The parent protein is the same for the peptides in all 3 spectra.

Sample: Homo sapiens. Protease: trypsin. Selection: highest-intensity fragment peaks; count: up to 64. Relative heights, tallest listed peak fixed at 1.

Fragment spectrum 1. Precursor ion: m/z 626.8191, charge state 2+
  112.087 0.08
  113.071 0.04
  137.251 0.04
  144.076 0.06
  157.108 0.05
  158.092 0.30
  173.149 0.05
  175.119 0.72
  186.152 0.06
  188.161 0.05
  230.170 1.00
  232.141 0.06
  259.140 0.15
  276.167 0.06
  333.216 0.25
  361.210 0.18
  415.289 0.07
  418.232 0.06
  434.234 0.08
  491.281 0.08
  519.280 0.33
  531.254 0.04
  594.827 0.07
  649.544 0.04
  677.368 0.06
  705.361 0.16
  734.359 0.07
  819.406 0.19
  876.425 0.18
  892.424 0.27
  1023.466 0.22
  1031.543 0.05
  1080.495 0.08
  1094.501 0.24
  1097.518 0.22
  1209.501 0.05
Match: [TMT6plex]-MGTWNGTTR
How sure: 0.99
Other possibilities: none
Annotated peaks:
112.09	R-NH3 immonium
157.11	y1-H2O
158.09	y1-NH3
175.12	y1
230.17	cleaved tag
259.14	y2-NH3
276.17	y2
333.22	a1
361.21	b1
418.23	b2
434.23	y4
491.28	a3
519.28	b3
531.25	y5-NH3
677.37	a4
705.36	b4
734.36	y6
819.41	b5
876.43	b6
892.42	y8

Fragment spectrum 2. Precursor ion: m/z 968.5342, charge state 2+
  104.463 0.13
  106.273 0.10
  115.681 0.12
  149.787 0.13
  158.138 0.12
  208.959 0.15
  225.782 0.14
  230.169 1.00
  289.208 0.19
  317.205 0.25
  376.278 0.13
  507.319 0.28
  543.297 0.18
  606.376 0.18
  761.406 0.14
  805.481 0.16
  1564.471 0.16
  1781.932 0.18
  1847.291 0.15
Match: [TMT6plex]-SPEAFLQEAQVMK[TMT6plex]
How sure: 0.99
Other possibilities: none
Annotated peaks:
230.17	cleaved tag
289.21	a1
317.21	b1
376.28	y1
507.32	y2
543.30	b3
606.38	y3
761.41	b5
805.48	y5

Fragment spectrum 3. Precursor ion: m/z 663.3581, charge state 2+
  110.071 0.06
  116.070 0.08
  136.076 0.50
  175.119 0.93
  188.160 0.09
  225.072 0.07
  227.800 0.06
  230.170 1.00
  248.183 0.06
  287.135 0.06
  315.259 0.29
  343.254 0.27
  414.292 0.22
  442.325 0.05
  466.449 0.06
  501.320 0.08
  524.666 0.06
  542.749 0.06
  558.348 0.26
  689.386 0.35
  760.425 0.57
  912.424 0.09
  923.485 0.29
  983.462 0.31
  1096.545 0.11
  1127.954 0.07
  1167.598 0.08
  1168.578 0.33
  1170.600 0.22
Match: [TMT6plex]-IASGMAYVER
How sure: 0.99
Other possibilities: none
Annotated peaks:
136.08	Y immonium
175.12	y1
230.17	cleaved tag
287.14	y2-NH3
315.26	a1
343.25	b1
414.29	b2
501.32	b3
558.35	b4
689.39	b5
760.43	b6
912.42	y8
923.49	b7
983.46	y9

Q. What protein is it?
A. Proto-oncogene tyrosine-protein kinase Src (SRC, P12931).

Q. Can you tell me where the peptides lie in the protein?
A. MGTWNGTTR (286-294), SPEAFLQEAQVMK (306-318), IASGMAYVER (373-382).

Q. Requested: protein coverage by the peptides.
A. 32 of 536 residues; coverage 6%.